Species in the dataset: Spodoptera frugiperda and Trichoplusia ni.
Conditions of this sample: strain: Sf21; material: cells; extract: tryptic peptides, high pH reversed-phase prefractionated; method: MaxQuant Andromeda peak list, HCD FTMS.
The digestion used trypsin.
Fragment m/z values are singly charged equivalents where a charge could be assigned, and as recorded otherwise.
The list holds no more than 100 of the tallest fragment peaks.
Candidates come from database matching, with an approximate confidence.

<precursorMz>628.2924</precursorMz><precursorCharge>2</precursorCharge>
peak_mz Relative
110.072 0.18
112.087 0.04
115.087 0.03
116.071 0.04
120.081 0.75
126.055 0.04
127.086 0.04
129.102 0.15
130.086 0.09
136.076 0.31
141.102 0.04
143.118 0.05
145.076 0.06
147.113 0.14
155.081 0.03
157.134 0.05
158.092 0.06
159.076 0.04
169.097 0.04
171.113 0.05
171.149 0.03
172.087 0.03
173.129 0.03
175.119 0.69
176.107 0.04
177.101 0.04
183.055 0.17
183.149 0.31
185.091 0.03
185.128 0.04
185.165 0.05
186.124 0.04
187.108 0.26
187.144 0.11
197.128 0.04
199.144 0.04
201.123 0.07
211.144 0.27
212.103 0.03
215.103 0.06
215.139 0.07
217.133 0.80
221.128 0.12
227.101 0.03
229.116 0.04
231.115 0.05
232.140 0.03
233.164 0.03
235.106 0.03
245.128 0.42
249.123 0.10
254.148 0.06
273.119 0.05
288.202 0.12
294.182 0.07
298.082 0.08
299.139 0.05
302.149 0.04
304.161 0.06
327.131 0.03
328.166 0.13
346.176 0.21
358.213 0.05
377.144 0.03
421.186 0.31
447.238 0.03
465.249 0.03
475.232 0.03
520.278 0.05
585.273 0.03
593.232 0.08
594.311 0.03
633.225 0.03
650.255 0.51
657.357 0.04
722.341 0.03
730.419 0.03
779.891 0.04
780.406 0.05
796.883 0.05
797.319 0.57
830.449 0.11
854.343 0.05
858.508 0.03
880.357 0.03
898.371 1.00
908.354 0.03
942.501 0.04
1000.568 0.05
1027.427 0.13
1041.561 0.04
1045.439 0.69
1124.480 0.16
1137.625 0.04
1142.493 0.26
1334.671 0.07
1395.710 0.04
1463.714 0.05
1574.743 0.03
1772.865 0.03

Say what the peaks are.
175.119	y1 +R
421.186	y3 +MD
593.232	y5 +GD
650.255	y6 +G
797.319	y7 +F
898.371	y8 +T
1045.439	y9 +F
1142.493	y10 +P
211.144	b2 +IP
358.213	b3 +F
158.092	y1-NH3
273.119	y2-NH3
633.225	y6-NH3
880.357	y8-H2O
1027.427	y9-H2O
1124.480	y10-H2O
183.149	a2
217.133	int(PF-CO)
221.128	int(FT-CO)
231.115	int(FT-H2O)
245.128	int(PF)
249.123	int(FT)
328.166	int(PFT-H2O)
346.176	int(PFT)
377.144	int(FGGD)
112.087	R-NH3 immonium
120.081	F immonium

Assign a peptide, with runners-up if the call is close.
IPFTFGGDMDR, almost certain